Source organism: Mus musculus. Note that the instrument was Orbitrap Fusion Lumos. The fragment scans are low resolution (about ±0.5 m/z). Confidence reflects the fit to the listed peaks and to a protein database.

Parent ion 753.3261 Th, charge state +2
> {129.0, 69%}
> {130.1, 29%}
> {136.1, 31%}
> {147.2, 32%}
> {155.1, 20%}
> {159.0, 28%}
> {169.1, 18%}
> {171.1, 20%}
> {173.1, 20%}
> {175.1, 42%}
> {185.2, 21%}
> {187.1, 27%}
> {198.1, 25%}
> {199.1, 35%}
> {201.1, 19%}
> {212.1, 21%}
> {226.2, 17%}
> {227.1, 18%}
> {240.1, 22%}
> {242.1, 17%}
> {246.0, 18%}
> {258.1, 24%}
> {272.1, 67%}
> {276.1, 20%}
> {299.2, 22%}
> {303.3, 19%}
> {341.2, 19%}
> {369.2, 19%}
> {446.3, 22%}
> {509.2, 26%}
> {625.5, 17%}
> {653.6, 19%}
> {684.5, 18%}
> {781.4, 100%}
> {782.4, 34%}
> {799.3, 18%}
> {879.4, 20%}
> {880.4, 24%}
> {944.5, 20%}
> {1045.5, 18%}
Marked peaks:
* 781.4 = y7-H3PO4+
* 272.1 = y2+
* 175.1 = y1+
* 136.1 = Y immonium
* 198.1 = b3-H2O+
* 446.3 = b5-H2O+
* 944.5 = y8-H3PO4+
* 879.4 = y7+
* 341.2 = y3-H3PO4+
* 1045.5 = y9-H3PO4+
* 684.5 = y6-H3PO4+
Putative peptide: GSAFTYPSQQS[Phospho]PR 98%
Mods: phosphorylation on S11
Elemental formula: C62H93N18O24P
Calculated mass: 1504.6348 Da
Mass error: +1.9 ppm
Cleavages seen: 3 of 12
Species: Mus musculus